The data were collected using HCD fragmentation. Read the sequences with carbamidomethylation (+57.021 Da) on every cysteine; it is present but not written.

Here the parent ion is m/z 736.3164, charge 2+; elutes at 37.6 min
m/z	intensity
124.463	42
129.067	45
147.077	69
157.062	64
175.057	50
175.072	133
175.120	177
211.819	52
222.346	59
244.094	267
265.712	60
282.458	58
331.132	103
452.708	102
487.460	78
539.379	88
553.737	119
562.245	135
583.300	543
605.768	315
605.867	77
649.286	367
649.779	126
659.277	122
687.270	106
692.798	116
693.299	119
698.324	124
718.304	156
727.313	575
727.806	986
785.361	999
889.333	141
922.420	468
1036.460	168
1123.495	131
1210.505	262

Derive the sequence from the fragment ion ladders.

The precursor at m/z 736.3164, charge 2+, has a neutral mass of 1470.618 Da.

Stepping through the y ions from the C-terminus, beginning from water plus a proton (19.018):
y1 175.120: +156.102 = R
y(n) 583.300: +408.180 = an unassigned stretch
y(n) 698.324: +115.024 = D
y(n) 785.361: +87.037 = S
y(n) 922.420: +137.059 = H
y(n) 1036.460: +114.040 = N
y(n) 1123.495: +87.035 = S
Going from the last y ion to the whole peptide (MH+): 348.13 = an unassigned stretch

b-ion ladder, read starting at the N-terminus, from a single proton (1.007):
b2 175.072: +174.065 = possibly S + S
b(n) 687.270: +512.198 = an unassigned stretch
b(n) 889.333: +202.063 = a gap consistent with A + M, or D + S

From b 175.072, y 1123.495 and the neutral mass: 174.07 = possibly S + S

Sequence with mass gaps: (174.065 Da)(174.07 Da)SNHSD(408.180 Da)R.

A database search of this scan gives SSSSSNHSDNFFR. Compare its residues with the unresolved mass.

The gap of 174.065 is SS, calculated 174.064.
The gap of 174.07 is SS, calculated 174.064.
The gap of 408.180 is NFF, calculated 408.180.
The whole peptide comes to 1470.612 Da, against 1470.618 measured.

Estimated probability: 99%
Explained peaks: [(785.361, "y6+"), (727.806, "precursor-NH3++"), (727.313, "precursor-H2O++"), (583.300, "y4+"), (922.420, "y7+"), (649.286, "y11++"), (605.768, "y10++"), (244.094, "b3-H2O+"), (175.120, "y1+"), (1036.460, "y8+"), (889.333, "b9+"), (562.245, "y9++"), (175.072, "b2+"), (1123.495, "y9+"), (698.324, "y5+"), (659.277, "a7+"), (693.299, "y12++ iso1"), (553.737, "y9-NH3++"), (692.798, "y12++"), (687.270, "b7+"), (452.708, "y7-H2O++"), (147.077, "a2+"), (157.062, "b2-H2O+")]